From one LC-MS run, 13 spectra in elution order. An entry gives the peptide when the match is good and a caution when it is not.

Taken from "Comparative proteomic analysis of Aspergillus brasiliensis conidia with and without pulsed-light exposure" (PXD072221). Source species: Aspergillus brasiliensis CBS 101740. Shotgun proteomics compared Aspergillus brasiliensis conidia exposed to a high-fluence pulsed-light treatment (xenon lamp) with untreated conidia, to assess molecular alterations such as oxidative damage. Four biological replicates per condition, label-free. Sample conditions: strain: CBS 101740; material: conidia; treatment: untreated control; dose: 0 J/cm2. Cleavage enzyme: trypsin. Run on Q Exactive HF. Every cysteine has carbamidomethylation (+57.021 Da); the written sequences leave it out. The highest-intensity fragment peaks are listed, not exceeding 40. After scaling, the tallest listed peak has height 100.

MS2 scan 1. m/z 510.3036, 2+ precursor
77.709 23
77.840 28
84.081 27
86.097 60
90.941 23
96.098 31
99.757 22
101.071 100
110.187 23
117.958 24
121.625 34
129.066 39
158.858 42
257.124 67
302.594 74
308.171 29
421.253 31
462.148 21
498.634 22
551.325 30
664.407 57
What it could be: {"GAQVIGIHPK": "highly likely"}
Precursor mass error: +0.3 ppm; Taxon: Aspergillus brasiliensis; Order not fixed by the main ion series: G1-A2, G6-K10
Fragment annotation: a2+ 101.071, b3+ 257.124, L/I immonium 86.097, y6+ 664.407, b2+ 129.066, internal-IGIH 421.253, y5+ 551.325, internal-GIH 308.171, K-NH3 immonium 84.081

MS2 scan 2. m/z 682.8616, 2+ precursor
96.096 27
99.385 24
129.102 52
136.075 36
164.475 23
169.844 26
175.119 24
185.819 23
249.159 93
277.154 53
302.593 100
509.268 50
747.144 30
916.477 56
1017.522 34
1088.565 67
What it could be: {"YLATGAEDKQIR": "highly likely"}
Precursor mass error: -0.7 ppm; Taxon: Aspergillus brasiliensis; Order not fixed by the main ion series: Y1-L2, G5-I11
Fragment annotation: a2+ 249.159, y10+ 1088.565, y8+ 916.477, b2+ 277.154, y9++ 509.268, Y immonium 136.075, y9+ 1017.522, y1+ 175.119

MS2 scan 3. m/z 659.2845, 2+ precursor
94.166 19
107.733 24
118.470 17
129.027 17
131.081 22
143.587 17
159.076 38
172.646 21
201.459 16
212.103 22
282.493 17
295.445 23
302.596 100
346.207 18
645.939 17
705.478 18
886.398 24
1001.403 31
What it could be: {"ASASDYDDFQAK": "highly likely"}
Precursor mass error: +1.8 ppm; Taxon: Aspergillus brasiliensis; Order not fixed by the main ion series: A1-S2, A3-S4, Y6-F9, Q10-K12
Fragment annotation: b2+ 159.076, y8+ 1001.403, y7+ 886.398, a2+ 131.081, b3-H2O+ 212.103, y3+ 346.207

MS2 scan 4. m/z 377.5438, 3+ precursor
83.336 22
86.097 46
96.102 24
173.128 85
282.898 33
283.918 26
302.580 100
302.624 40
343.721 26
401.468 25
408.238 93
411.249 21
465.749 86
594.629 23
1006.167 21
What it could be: {"SLDEREILR": "highly likely"}
Precursor mass error: +0.4 ppm; Taxon: Aspergillus brasiliensis; Order not fixed by the main ion series: S1-L2, R5-R9
Fragment annotation: y6++ 408.238, y7++ 465.749, a2+ 173.128, L/I immonium 86.097, y5++ 343.721

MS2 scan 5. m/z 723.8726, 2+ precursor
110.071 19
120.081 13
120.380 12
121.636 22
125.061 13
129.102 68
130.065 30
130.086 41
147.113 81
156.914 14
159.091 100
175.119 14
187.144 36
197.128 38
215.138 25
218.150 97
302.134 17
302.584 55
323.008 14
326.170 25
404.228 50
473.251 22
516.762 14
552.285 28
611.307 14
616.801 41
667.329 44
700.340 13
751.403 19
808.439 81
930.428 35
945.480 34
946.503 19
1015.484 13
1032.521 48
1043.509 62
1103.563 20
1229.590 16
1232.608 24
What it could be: {"LTEASHGSFLWAK": "almost certain"}
Precursor mass error: +0.2 ppm; Taxon: Aspergillus brasiliensis; Order not fixed by the main ion series: S8-F9
Fragment annotation: W immonium 159.091, y2+ 218.150, y7+ 808.439, y1+ 147.113, y1-H2O+ 129.102, b10+ 1043.509, y3+ 404.228, y9+ 1032.521, y12++ 667.329, y1-NH3+ 130.086, y11++ 616.801, b2-H2O+ 197.128, a2+ 187.144, b9+ 930.428, y8+ 945.480, y10++ 552.285, b3-H2O+ 326.170, b2+ 215.138, y11+ 1232.608, y8++ 473.251, y10+ 1103.563, H immonium 110.071, y6+ 751.403, internal-TEA 302.134, b11+ 1229.590, y9++ 516.762, F immonium 120.081, y9-NH3+ 1015.484

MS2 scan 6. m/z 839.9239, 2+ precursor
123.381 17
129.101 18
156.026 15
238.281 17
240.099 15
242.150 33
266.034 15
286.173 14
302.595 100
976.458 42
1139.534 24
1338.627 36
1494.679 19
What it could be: {"AIGVAQYGSVDNLESR": "highly likely"}
Precursor mass error: +0.6 ppm; Taxon: Aspergillus brasiliensis; Order not fixed by the main ion series: A1-G3, A5-Q6, G8-R16
Fragment annotation: y9+ 976.458, y12+ 1338.627, b3+ 242.150, y10+ 1139.534

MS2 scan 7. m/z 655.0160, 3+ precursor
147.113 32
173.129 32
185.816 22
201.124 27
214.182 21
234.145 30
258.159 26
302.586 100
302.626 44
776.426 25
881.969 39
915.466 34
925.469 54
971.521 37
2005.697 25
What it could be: {"ISSLEASNRDTLSLLESK": "about even"}
Fragment annotation: y16++ 881.969, y1+ 147.113, a2+ 173.129, y2+ 234.145, b2+ 201.124

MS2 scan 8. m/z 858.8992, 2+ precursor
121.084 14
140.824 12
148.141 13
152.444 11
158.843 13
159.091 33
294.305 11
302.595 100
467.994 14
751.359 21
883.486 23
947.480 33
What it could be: {"[Gln->pyro-Glu]-QVWGNSDPVTLEM[Oxidation]NK": "about even"}
Fragment annotation: y8+ 947.480, W immonium 159.091, y8-CH4SO+ 883.486, y6+ 751.359

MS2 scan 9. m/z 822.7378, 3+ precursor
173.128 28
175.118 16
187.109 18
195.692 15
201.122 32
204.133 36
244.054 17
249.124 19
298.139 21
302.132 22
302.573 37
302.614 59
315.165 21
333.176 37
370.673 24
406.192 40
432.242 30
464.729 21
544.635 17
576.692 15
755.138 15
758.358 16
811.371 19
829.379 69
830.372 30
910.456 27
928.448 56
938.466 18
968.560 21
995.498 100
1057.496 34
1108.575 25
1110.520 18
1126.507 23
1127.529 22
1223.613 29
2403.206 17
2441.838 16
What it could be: {"TPVGACATAVESVDIGYETIVEGK": "highly likely"}
Precursor mass error: -3.2 ppm; Taxon: Aspergillus brasiliensis; Order not fixed by the main ion series: T1-T8, S12-V13, Y17-I20, G23-K24
Fragment annotation: y9+ 995.498, b9+ 829.379, b10+ 928.448, y3+ 333.176, y2+ 204.133, b11+ 1057.496, y4+ 432.242, y11+ 1223.613, b10-H2O+ 910.456, y10+ 1108.575, b12-H2O+ 1126.507, internal-SVD 302.132, y3-H2O+ 315.165, b9-H2O+ 811.371, y2-NH3+ 187.109, y8+ 938.466, b8+ 758.358

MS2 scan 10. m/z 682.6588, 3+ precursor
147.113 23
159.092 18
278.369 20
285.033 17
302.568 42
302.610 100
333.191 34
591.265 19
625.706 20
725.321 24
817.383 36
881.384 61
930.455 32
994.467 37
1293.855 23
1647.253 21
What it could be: {"LTNDFFTNVLDM[Oxidation]NTAWK": "highly likely"}
Precursor mass error: -0.9 ppm; Taxon: Aspergillus brasiliensis; Order not fixed by the main ion series: L1-V9, D11-A15
Fragment annotation: y7+ 881.384, y8+ 994.467, y7-CH4SO+ 817.383, y2+ 333.191, y1+ 147.113, W immonium 159.092

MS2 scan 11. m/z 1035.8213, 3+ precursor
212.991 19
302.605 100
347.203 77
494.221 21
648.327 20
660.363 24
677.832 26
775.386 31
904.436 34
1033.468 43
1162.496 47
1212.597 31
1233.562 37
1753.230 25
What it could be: {"ALLGEVGAGDEEAAAIEFEAEEEDEAITAR": "about even"}
Fragment annotation: y3+ 347.203, y9+ 1033.468, y11+ 1233.562, y8+ 904.436, b13+ 1212.597, y7+ 775.386, y6+ 660.363

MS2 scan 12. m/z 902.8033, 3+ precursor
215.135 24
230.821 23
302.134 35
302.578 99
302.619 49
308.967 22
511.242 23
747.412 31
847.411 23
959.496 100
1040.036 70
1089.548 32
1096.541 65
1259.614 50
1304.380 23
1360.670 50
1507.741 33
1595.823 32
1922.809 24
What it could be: {"TAEAGVVPLTFLFTYHPDAGYAPIR": "highly likely"}
Precursor mass error: +1.0 ppm; Taxon: Aspergillus brasiliensis; Order not fixed by the main ion series: T1-E3, A4-V7, P8-L12, P17-D18, A19-R25
Fragment annotation: y9+ 959.496, y18++ 1040.036, y10+ 1096.541, y12+ 1360.670, y11+ 1259.614, b3+ 302.134, y13+ 1507.741, y7+ 747.412, b6-H2O+ 511.242

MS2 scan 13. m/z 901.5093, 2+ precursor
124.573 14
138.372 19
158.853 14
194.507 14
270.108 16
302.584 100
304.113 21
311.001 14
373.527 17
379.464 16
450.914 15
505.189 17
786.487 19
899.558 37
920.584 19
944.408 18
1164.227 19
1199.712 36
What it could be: {"TDSLSVNSVLAIAATALR": "about even"}
Fragment annotation: y9+ 899.558, y12+ 1199.712, b3+ 304.113, y8+ 786.487